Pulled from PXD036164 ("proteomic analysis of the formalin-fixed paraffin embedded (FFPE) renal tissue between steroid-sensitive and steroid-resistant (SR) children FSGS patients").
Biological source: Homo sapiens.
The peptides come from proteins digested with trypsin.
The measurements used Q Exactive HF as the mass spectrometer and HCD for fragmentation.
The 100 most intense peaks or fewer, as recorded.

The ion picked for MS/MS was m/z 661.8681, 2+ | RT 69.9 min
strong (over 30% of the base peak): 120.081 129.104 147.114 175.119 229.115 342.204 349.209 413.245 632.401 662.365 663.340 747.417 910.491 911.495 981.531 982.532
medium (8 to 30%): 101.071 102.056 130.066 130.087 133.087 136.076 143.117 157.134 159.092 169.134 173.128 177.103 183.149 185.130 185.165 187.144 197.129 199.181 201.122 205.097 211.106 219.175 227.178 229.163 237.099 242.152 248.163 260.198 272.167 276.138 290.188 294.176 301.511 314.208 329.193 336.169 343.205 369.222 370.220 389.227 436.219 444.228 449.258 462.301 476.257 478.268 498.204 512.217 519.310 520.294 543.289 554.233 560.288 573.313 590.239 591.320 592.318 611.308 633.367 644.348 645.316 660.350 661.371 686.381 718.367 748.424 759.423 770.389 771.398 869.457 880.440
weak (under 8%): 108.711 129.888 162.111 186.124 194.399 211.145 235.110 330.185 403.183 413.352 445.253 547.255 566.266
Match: [Formyl]-SLLAYDLGLTTK
Estimated confidence: 0.90
Modified residues: formylation on the N-terminus
Molecular formula: C60H99N13O20
Mass error: +6.6 ppm
Bonds covered: 10 of 11
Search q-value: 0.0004
Stretches of unproven order: S1-L2
What each peak is:
  129.104 y1-H2O
  130.087 y1-NH3
  136.076 Imm-Y
  147.114 y1
  201.122 a2
  211.106 b2-H2O
  229.115 b2
  248.163 y2
  314.208 a3
  342.204 b3
  343.205 b3 isotope
  349.209 y3
  413.245 b4
  462.301 y4
  519.310 y5
  632.401 y6
  747.417 y7
  748.424 y7 isotope
  910.491 y8
  911.495 y8 isotope
  981.531 y9
  982.532 y9 isotope